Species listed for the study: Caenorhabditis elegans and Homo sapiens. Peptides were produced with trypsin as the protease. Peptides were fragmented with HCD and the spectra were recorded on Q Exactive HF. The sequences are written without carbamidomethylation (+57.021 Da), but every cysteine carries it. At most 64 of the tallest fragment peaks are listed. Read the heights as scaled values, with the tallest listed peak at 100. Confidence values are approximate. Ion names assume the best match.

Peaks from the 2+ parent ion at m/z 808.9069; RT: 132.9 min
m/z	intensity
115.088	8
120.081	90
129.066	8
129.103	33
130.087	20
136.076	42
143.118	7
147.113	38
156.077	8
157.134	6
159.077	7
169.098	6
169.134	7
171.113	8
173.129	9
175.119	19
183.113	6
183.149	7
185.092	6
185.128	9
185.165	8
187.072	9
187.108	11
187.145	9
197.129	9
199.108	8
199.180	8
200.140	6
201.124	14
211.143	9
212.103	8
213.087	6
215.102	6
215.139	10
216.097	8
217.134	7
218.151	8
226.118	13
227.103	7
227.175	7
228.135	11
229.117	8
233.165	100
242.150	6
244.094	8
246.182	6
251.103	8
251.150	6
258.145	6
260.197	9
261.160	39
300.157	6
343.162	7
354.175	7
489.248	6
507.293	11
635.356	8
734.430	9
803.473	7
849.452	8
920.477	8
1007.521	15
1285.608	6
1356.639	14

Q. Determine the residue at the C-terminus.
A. That is lysine (K).

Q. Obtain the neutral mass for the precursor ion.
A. 1615.799 Da, found by subtracting 1.00728 from the m/z and multiplying the difference by 2.

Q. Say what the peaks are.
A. 147.113: y1 +K, 246.182: y2 +V, 507.293: y4 +NF, 635.356: y5 +Q, 734.430: y6 +V, 849.452: y7 +D, 920.477: y8 +A, 1007.521: y9 +S, 1285.608: y11 +DY, 1356.639: y12 +A, 261.160: b2 +FI, 129.103: y1-18, 130.087: y1-17, 233.165: a2, 157.134: int IA-28, 159.077: int SA, 185.128: int IA, 187.072: int AD, 187.108: int DV-28, 200.140: int VQ-28, 215.102: int DV, 228.135: int VQ, 251.103: int YS, 300.157: int IAD, 343.162: int DVQ, 489.248: int VQNF, 120.081: imm(F), 136.076: imm(Y)

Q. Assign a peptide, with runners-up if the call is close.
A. FIADYSADVQNFVK (99%)